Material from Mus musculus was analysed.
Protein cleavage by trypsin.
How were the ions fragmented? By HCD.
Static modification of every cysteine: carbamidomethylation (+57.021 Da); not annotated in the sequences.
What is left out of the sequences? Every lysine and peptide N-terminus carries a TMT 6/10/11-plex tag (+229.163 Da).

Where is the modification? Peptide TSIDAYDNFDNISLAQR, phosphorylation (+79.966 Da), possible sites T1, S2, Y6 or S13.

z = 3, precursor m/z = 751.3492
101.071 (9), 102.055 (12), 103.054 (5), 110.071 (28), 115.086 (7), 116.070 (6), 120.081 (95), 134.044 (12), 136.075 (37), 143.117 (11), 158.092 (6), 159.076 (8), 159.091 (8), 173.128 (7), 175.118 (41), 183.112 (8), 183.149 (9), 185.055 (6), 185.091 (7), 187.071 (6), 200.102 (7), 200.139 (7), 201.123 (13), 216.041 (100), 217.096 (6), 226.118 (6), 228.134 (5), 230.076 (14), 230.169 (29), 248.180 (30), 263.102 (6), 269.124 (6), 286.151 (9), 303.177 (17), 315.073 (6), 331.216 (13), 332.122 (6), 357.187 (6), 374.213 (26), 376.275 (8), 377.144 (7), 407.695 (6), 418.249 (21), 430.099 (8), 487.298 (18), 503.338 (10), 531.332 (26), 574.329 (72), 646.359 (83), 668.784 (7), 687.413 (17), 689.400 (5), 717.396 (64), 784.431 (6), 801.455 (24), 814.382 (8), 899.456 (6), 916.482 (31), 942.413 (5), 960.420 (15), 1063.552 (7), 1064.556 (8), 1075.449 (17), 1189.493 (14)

Compatible with b3 at 531.332, b4 at 646.359 and b5 at 717.396: Y6. Not compatible: S2. Evidence: b3 at 531.332, b4 at 646.359 and b5 at 717.396. Fits Y6. Does not fit T1. ion(s): y5 at 574.329, y7 at 801.455 and y8 at 916.482 | fits: Y6 | does not fit: S13. TSIDAY(ph)DNFDNISLAQR, with Y6 as the site.

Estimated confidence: 99%
Identified fragments: imm. Q = 101.07, imm. F = 120.08, imm. Y = 136.08, y1-NH3 = 158.09, int(DA-CO) = 159.08, int(SI-CO) = 173.13, y1 = 175.12, int(SI-H2O) = 183.11, int(DA) = 187.07, int(AQ) = 200.10, int(NI-CO) = 200.14, int(SI) = 201.12, imm. Y(ph) = 216.04, int(NI) = 228.13, int(DN) = 230.08, cleaved tag = 230.17, int(FD) = 263.10, y2-NH3 = 286.15, y2 = 303.18, int(AY(ph)) = 315.07, b1 = 331.22, y3-NH3 = 357.19, y3 = 374.21, int(DNF) = 377.14, b2 = 418.25, int(DAY(ph)) = 430.10, y4 = 487.30, a3 = 503.34, b3 = 531.33, y5 = 574.33, b4 = 646.36, y6 = 687.41, a5 = 689.40, b5 = 717.40, y7-NH3 = 784.43, y7 = 801.46, y8-NH3 = 899.46, y8 = 916.48, b6-H2O = 942.41, b6 = 960.42, y9 = 1063.55, y9 isotope = 1064.56, b7 = 1075.45, b8 = 1189.49